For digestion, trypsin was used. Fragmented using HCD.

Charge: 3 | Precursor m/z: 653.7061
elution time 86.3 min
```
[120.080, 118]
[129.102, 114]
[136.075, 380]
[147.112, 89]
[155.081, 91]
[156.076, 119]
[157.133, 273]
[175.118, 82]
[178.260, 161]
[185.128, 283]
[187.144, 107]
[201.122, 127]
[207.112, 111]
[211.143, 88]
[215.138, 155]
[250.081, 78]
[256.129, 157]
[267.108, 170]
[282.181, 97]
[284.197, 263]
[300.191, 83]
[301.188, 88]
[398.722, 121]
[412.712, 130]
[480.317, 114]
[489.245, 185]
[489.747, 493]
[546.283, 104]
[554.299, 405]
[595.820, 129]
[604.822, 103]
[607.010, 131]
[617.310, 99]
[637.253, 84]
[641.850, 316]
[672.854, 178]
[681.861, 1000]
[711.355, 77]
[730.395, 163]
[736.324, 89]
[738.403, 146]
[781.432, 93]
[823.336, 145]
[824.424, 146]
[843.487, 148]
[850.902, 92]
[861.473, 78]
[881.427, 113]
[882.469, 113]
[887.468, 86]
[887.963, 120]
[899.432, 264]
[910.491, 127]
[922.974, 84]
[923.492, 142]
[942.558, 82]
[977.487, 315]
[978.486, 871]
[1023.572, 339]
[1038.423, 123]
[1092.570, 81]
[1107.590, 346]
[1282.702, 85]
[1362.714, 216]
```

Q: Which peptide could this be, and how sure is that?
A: AIVVTLPGTPQTEHLINR
Match confidence: very high, 99%
Also possible: none in contention

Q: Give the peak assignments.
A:
mz,ion
681.861,y12^2
554.299,y9^2
1107.590,y9
185.128,b2
157.133,a2
284.197,b3
1362.714,y12
672.854,y12-H2O^2
256.129,int PGT
738.403,y13^2
595.820,y10-H2O^2
604.822,y10^2
282.181,int VVT-H2O
781.432,y6
300.191,int VVT
175.118,y1

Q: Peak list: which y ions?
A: y1, y6, y9, y10, y12 and y13.

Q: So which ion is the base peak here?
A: m/z 681.861 corresponds to y12^2, i.e. the last 12 residues (PGTPQTEHLINR), charge 2+.

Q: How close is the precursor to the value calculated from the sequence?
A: The theoretical value, m/z 653.7056, yields a relative error of +0.8 ppm.